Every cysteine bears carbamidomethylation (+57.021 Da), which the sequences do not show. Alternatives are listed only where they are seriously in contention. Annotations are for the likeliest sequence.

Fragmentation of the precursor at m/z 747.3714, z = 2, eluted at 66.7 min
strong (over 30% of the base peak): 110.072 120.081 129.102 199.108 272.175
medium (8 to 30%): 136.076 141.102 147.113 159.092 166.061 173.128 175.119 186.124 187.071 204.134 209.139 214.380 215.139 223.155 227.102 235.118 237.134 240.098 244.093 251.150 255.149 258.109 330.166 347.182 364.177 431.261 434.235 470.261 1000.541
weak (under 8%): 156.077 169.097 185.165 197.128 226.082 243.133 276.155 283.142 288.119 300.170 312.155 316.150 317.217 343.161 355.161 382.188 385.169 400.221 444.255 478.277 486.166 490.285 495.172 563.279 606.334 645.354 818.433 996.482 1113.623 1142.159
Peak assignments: {"y1": 147.113, "y2": 276.155, "y4": 490.285, "y8": 996.482, "b2": 227.102, "b4": 385.169, "y1-18": 129.102, "a2": 199.108, "Y immonium": 136.076}
Leading candidate: PETGIIDYDTLEK (confidence 85%) or another sequence or form (confidence 15%)
Modifications: none | Elemental formula: C66H104N14O25 | Precursor error: -1.0 ppm | Share of listed intensity explained: 17% | Bonds covered: 6 of 12 | Protein match: Serine hydroxymethyltransferase, cytosolic (SHM2, P37291) | Position in protein: 167-179

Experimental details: Sampled organism(s): Saccharomyces cerevisiae. Sample details: medium: YPD. Proteolysis was carried out with trypsin. MS instrument: Q Exactive HF.